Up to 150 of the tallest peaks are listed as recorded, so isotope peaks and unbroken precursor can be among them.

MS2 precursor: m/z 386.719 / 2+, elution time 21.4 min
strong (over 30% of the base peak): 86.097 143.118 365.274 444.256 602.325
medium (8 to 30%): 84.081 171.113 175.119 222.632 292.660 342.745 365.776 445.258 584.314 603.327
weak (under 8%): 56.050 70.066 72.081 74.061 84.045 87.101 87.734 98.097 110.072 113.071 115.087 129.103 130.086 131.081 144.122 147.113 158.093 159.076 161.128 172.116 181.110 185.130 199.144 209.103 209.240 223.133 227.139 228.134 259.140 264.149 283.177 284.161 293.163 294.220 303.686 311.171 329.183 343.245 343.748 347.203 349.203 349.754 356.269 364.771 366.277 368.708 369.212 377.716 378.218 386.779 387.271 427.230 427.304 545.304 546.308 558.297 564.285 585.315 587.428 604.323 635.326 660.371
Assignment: GLGTPATR
Confidence in the match: 98%
Share of listed intensity explained: 64%
Bond coverage: 5 of 7
Order taken from the database: G1-L2, A6-T7
Annotation: 175.119 (y1), 347.203 (y3), 444.256 (y4), 222.632 (y4²⁺), 545.304 (y5), 602.325 (y6), 171.113 (b2), 228.134 (b3), 329.183 (b4), 158.093 (y1-NH3), 259.140 (y2-NH3), 427.230 (y4-NH3), 264.149 (y5-H2O²⁺), 584.314 (y6-H2O), 292.660 (y6-H2O²⁺), 349.203 (y7-H2O²⁺), 311.171 (b4-H2O), 143.118 (a2), 377.716 (p-H2O²⁺), 131.081 (internal GT-CO), 159.076 (internal GT), 369.212 (internal LGTP), 70.066 (imm(P)), 74.061 (imm(T)), 86.097 (imm(L/I)), 87.101 (imm(L/I) M+1), 144.122 (a2 M+1), 172.116 (b2 M+1), 223.133 (y4²⁺ M+1), 293.163 (y6-H2O²⁺ M+1), 378.218 (p-H2O²⁺ M+1), 445.258 (y4 M+1), 546.308 (y5 M+1), 585.315 (y6-H2O M+1), 603.327 (y6 M+1)

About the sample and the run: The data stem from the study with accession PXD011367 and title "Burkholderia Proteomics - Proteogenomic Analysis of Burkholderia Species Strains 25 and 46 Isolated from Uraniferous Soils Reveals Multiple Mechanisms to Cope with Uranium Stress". Source species: Burkholderia sp. H5.7(2011). Experimental condition: strain: SRS-46; genome: SAMN08567954; material: cells; treatment: uranyl nitrate; dose: 1000 µM uranium; time: 1 day; medium: 4 M medium with 0.04% yeast extract. Proteolysis was carried out with trypsin. The measurements were made on Q Exactive.